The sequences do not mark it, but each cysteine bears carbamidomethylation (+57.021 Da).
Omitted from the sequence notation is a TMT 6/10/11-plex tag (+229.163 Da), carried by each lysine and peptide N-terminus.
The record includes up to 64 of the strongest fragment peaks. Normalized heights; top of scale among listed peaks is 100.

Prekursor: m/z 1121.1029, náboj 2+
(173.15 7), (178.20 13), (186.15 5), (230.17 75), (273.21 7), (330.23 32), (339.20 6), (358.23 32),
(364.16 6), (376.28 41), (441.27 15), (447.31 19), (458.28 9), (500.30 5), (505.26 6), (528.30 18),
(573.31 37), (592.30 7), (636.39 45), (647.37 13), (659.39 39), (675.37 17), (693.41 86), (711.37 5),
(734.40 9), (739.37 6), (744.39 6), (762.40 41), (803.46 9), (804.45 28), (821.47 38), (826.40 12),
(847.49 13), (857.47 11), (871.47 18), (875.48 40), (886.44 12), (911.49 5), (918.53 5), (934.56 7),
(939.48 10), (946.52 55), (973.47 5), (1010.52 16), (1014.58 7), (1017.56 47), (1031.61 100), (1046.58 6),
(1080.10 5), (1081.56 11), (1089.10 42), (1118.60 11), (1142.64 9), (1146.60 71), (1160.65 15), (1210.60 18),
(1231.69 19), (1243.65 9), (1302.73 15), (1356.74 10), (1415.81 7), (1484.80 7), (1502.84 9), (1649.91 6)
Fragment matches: cleaved tag = 230.17; a1+ = 330.23; PIQ internal = 339.20; b1+ = 358.23; y1+ = 376.28; b2-CH4SO+ = 441.27; b2+ = 505.26; b3-CH4SO+ = 528.30; b3+ = 592.30; y3+ = 636.39; b4-CH4SO+ = 675.37; y4+ = 693.41; a4+ = 711.37; b4+ = 739.37; b5-CH4SO+ = 762.40; y5-NH3+ = 804.45; y5+ = 821.47; b5+ = 826.40; b6-CH4SO+ = 875.48; a6+ = 911.49; y6+ = 934.56; b6+ = 939.48; b7-CH4SO+ = 946.52; b7+ = 1010.52; y7-NH3+ = 1014.58; b8-CH4SO+ = 1017.56; y7+ = 1031.61; b8+ = 1081.56; precursor-CH4SO++ = 1089.10; y8-H2O+ = 1142.64; b9-CH4SO+ = 1146.60; y8+ = 1160.65; b9+ = 1210.60; y9+ = 1231.69; b10-CH4SO+ = 1243.65; y10+ = 1302.73; b11-CH4SO+ = 1356.74; y11+ = 1415.81; b12-CH4SO+ = 1484.80; y12+ = 1502.84; y13+ = 1649.91
Candidate: QM(+15.99)SFSLAAEPIQGPYK
Confidence: 99%
Modifications: oxidation on M2; Chemical formula: C96[13C]8H163N21[15N]2O29S; Precursor error: -0.2 ppm; Explained intensity: 79%; Bond coverage: 14 of 15; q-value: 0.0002

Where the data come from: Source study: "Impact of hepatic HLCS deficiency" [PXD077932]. This sample is of Mus musculus origin. Sample details: run type: fraction series; material: liver; genotype: Hlcs floxed; time: 24 h fasted; tmt mix: eGFP-injected control and iCre-injected Hlcs liver knockout; fraction: 6. The protease used was trypsin. For these measurements the instrument was Orbitrap Fusion Lumos and fragmentation was done by HCD.